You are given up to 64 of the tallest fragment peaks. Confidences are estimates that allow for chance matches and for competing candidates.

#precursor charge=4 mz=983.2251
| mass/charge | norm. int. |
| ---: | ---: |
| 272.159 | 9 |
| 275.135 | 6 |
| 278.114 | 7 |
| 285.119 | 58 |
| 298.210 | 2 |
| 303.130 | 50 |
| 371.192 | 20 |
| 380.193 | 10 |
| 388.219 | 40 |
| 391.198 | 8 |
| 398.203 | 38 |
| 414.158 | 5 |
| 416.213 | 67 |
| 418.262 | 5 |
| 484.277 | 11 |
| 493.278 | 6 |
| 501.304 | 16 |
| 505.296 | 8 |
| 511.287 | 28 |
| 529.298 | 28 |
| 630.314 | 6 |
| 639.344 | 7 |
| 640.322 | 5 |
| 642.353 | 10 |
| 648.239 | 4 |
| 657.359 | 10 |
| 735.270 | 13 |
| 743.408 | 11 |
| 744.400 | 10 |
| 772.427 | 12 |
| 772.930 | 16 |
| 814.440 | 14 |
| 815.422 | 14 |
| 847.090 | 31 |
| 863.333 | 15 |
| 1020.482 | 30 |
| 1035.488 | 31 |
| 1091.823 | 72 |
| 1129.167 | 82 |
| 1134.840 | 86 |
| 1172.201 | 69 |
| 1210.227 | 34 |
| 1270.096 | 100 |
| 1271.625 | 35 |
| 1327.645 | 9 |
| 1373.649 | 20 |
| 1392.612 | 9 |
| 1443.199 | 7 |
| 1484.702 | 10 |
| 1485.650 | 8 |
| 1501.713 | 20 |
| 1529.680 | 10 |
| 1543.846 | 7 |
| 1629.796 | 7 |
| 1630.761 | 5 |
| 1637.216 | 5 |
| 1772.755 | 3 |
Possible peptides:
1. SGSALLQSQSSTEDPKDEPTELKQDSEDLATHSSALK [90%]
Mods: none
Molecular formula: C162H265N45O68
Calculated monoisotopic mass: 3928.8662 Da
Precursor error: +1.3 ppm
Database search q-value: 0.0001
Species: Mus musculus
Assigned peaks: y4 (418.262), y5 (505.296), y6 (642.353), y7 (743.408), y8 (814.440), y11+++ (391.198), y13 (1373.649), y14 (1501.713), y15 (1629.796), y15++ (815.422), y23+++ (847.090), y24++ (1327.645), b4 (303.130), b5 (416.213), b6 (529.298), b7 (657.359), b8 (744.400), y14-NH3 (1484.702), b4-H2O (285.119), b5-H2O (398.203), b6-H2O (511.287), b7-H2O (639.344), b7-NH3 (640.322), b24-H2O++ (1270.096), a4 (275.135), a5 (388.219), a6 (501.304), SAL internal (272.159), ALL internal (298.210)

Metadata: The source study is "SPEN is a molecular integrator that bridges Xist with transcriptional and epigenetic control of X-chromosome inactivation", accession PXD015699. The material is from Mus musculus. Conditions of this sample: material: nuclear extract; extract: GFP-trap immunoprecipitate. Digestion of the proteins employed trypsin. MS/MS on Q Exactive HF-X, fragmentation by HCD.